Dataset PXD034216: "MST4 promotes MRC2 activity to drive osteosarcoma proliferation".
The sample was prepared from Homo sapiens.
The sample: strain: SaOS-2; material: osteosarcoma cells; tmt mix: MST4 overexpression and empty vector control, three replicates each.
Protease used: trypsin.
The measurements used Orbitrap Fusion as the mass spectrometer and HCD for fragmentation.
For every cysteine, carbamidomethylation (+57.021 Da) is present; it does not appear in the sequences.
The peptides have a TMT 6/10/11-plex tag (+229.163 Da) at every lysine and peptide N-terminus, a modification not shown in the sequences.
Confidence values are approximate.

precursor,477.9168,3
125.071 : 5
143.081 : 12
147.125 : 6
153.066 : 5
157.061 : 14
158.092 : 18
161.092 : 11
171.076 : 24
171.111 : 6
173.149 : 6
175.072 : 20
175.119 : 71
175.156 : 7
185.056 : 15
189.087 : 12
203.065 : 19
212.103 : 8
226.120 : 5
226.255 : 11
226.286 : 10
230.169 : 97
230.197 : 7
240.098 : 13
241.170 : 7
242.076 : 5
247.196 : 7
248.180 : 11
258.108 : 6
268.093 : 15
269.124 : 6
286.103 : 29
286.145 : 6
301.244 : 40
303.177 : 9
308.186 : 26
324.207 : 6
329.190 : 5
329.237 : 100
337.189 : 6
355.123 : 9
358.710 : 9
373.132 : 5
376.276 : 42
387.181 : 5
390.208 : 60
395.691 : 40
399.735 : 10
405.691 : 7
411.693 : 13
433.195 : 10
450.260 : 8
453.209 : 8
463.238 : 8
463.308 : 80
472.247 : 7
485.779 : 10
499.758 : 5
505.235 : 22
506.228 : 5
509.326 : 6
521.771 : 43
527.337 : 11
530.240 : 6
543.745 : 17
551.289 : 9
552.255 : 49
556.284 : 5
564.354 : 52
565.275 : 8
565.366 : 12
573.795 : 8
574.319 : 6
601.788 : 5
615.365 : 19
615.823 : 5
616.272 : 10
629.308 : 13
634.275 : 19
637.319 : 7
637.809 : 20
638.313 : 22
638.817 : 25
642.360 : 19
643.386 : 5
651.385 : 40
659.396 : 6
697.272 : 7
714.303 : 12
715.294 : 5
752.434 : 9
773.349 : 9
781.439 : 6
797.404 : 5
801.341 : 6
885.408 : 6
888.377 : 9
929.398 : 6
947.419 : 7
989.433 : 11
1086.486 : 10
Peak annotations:
m/z 158.092: y1-17
m/z 175.119: y1
m/z 230.169: intact tag
m/z 301.244: a1
m/z 303.177: y2
m/z 329.237: b1
m/z 387.181: y6-17^2
m/z 390.208: y3
m/z 395.691: y6^2
m/z 399.735: b5^2
m/z 453.209: y7^2
m/z 505.235: y4
m/z 509.326: b3-18
m/z 521.771: b7^2
m/z 527.337: b3
m/z 543.745: y9-17^2
m/z 552.255: y9^2
m/z 556.284: b8-18^2
m/z 616.272: y5-18
m/z 634.275: y5
m/z 642.360: b4
m/z 714.303: PTDRED internal
m/z 773.349: y6-17
m/z 781.439: b5-17
m/z 888.377: y7-17
m/z 989.433: y8-17
m/z 1086.486: y9-17
Peptide candidates:
1) VPTDREDSQR [0.99]
Modifications: only the fixed ones
Calculated monoisotopic mass: 1430.7317 Da
Bond coverage: 8 of 9
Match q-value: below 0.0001
From protein: Semaphorin-4D (SEMA4D, Q92854)
Position in protein: 826-835
Species: Homo sapiens
Precursor neutral mass: 1430.729 Da